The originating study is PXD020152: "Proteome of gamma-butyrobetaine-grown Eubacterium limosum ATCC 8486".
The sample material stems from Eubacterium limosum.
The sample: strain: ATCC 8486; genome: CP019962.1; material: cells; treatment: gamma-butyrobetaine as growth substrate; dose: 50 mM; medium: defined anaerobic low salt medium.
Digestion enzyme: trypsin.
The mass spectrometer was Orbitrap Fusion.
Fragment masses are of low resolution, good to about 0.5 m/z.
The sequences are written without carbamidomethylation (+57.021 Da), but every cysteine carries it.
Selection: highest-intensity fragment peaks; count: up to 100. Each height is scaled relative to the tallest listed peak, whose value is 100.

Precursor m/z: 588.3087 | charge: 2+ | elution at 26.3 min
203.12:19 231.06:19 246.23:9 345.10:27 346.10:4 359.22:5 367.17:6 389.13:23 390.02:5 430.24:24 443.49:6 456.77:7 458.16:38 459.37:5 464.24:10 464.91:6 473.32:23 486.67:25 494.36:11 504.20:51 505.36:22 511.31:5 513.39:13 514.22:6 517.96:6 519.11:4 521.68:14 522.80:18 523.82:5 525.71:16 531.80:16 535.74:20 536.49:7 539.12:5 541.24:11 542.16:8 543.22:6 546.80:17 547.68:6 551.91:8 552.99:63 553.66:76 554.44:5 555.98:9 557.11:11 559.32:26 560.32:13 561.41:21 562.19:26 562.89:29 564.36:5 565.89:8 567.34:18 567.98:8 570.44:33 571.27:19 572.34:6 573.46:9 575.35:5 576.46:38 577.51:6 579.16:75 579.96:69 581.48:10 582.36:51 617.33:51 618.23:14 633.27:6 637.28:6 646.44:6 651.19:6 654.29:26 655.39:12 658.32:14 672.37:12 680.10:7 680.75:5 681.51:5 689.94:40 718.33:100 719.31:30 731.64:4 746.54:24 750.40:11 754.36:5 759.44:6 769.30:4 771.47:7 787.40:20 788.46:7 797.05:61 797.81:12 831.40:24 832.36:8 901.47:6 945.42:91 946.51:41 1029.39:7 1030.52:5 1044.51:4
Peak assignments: 203.12 (a2+), 231.06 (b2+), 345.10 (b3+), 389.13 (y3+), 390.02 (y3+ isotope), 430.24 (a4+), 458.16 (b4+), 473.32 (y8++), 504.20 (y4+), 505.36 (y4+ isotope), 522.80 (y9++), 541.24 (b5-H2O+), 559.32 (b5+), 560.32 (b5+ isotope), 579.16 (p-H2O++), 617.33 (y5+), 618.23 (y5+ isotope), 654.29 (b6-H2O+), 655.39 (b6-H2O+ isotope), 672.37 (b6+), 718.33 (y6+), 719.31 (y6+ isotope), 769.30 (b7-H2O+), 787.40 (b7+), 788.46 (b7+ isotope), 831.40 (y7+), 832.36 (y7+ isotope), 901.47 (b8+), 945.42 (y8+), 946.51 (y8+ isotope), 1029.39 (b9+), 1030.52 (b9+ isotope), 1044.51 (y9+)
Rank 1: MVNLTIDNQK (99%)
Mods: none | Monoisotopic mass: 1174.6016 Da | Precursor error: +1.1 ppm | Share of listed intensity explained: 46% | Order not shown by the fragments: none